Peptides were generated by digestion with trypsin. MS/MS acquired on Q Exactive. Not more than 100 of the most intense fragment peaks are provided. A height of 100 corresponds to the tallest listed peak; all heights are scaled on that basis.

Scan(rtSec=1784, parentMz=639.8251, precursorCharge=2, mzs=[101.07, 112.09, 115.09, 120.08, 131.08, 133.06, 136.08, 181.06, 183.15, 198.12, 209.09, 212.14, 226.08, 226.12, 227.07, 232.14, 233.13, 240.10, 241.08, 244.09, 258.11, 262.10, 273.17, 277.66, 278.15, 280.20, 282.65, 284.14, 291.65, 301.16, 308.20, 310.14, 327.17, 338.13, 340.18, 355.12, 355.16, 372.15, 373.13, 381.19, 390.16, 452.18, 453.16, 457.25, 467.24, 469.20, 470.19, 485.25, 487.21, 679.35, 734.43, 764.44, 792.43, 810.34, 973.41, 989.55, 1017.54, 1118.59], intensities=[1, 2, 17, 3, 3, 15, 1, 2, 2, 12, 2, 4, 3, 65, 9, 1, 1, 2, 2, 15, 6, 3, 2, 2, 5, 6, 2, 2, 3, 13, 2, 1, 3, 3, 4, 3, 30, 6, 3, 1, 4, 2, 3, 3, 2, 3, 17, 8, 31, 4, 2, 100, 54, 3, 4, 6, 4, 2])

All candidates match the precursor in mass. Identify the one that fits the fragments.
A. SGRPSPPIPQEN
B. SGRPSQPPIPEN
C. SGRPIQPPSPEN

SGRPSPPIPQEN, candidate A. In terms of matched b and y ions, the counts are 11 for A, 5 for B and 4 for C.

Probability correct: 0.99
What each peak is:
101.07	immonium Q
112.09	immonium R-NH3
133.06	y1
244.09	y2-H2O
262.10	y2
273.17	a3
282.65	b6-H2O²⁺
284.14	b3-NH3
291.65	b6²⁺
301.16	b3
308.20	internal PPI
340.18	b7²⁺
355.16	internal PQE
372.15	y3-H2O
373.13	y3-NH3
381.19	b4-NH3
390.16	y3
457.25	a5
467.24	b5-H2O
469.20	y4-H2O
470.19	y4-NH3
485.25	b5
487.21	y4
679.35	b7
764.44	a8
792.43	b8
989.55	a10
1017.54	b10